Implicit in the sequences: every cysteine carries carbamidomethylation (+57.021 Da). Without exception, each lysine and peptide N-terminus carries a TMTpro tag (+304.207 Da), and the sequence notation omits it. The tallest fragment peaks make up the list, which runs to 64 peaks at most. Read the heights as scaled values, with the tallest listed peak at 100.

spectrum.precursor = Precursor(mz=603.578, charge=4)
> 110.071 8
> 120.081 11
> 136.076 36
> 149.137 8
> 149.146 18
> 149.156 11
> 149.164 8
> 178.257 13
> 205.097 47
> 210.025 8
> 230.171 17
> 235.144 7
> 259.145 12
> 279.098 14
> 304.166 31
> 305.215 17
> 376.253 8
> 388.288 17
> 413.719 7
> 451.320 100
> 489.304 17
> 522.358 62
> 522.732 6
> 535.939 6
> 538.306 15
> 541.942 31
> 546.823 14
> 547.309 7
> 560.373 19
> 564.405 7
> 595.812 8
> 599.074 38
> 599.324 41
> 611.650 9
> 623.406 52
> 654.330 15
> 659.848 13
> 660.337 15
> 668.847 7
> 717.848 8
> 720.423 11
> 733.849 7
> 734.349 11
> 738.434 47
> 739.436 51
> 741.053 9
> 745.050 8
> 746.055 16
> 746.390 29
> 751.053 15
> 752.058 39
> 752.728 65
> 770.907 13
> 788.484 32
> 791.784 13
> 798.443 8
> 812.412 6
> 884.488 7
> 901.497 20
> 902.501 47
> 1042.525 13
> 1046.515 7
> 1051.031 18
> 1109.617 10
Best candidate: ALAIDHLNEDQLREK and a calcium ion in place of two protons (+37.947 Da), position not fixed by the fragments
Confidence: 0.40
Close rivals: something else, probability 0.60
Observed mass: 2410.283 Da
Interpreted peaks:
m/z 451.32: y1
m/z 599.32: parent-NH3++++
m/z 599.07: parent-H2O++++
m/z 788.48: b5
m/z 541.94: y10+++
m/z 560.37: b3
m/z 305.22: intact tag
m/z 489.30: y5++
m/z 660.34: b9++
m/z 654.33: b14+++
m/z 538.31: y6-NH3++
m/z 546.82: y6++
m/z 110.07: H immonium
m/z 376.25: b1
m/z 717.85: b10++
m/z 812.41: y10++

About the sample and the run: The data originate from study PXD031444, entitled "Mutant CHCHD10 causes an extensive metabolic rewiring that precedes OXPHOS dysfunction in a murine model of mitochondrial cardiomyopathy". Sample source (organism): Mus musculus. Sample conditions: material: heart. The enzyme used for digestion was trypsin. Run on Orbitrap Fusion Lumos, fragmented with HCD.